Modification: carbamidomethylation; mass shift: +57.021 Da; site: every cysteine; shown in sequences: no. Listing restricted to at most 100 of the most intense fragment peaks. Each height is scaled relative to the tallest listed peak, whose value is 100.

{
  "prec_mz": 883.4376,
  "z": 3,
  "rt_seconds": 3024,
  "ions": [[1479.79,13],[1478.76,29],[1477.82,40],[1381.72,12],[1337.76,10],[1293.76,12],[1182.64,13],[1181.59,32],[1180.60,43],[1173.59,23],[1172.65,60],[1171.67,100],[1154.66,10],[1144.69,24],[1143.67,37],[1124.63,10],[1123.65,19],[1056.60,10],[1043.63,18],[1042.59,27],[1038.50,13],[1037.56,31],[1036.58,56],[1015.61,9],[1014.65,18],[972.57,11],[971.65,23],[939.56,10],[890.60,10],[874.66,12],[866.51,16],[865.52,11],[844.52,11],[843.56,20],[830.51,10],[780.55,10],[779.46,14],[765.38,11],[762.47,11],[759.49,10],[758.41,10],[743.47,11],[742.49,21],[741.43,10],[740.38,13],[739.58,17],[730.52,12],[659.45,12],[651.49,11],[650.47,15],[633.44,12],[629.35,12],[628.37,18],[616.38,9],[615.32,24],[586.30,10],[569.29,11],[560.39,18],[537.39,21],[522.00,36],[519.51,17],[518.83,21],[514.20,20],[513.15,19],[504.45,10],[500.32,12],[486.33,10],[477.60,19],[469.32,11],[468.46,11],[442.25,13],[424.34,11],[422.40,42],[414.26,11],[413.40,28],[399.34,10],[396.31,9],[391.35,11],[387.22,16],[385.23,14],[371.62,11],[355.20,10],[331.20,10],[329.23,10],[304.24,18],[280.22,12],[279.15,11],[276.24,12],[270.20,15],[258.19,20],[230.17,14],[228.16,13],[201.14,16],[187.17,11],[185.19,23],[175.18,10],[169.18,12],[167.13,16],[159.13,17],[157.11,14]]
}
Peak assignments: y3 422.40, y4 537.39, y5 650.47, y6 779.46, y7 939.56, y8 1036.58, y8 2+ 518.83, y9 1123.65, y10 1180.60, y11 1293.76, y13 1477.82, y13 2+ 739.58, b2 304.24, b5 628.37, b6 742.49, b7 843.56, b8 971.65, b9 1042.59, b9 2+ 522.00, b10 1171.67, b19 2+ 1056.60, y5-NH3 633.44, y6-NH3 762.47, b10-NH3 1154.66, b12-H2O 1337.76, a2 276.24, a9 1014.65, a10 1143.67, b8 2+ or a4 486.33, b6 13C 743.47, b7 13C 844.52, b8 13C 972.57, y8 13C 1037.56, b9 13C 1043.63, b10 13C 1172.65, y10 13C 1181.59, y13 13C 1478.76
Possible identities:
1. RFPLNNTQAEPSLGSPCELDFQK: almost certain
Modified residues: only the fixed ones
Calculated mass: 2647.2701 Da
Intensity explained: 52%
Backbone bonds with an ion: 16 of 22
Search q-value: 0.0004
Source protein: Uncharacterized protein (Tb09.160.3050, Q38F97)
Protein's organism: Trypanosoma brucei
Order not shown by the fragments: R1-F2, P3-N5, P11-S12, F21-K23

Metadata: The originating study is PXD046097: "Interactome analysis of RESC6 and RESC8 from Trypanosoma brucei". Derived from Trypanosoma brucei. Peptides were produced with trypsin as the protease. Instrument and fragmentation method: Orbitrap Fusion Lumos, HCD. Fragment masses are of low resolution, good to about 0.5 m/z.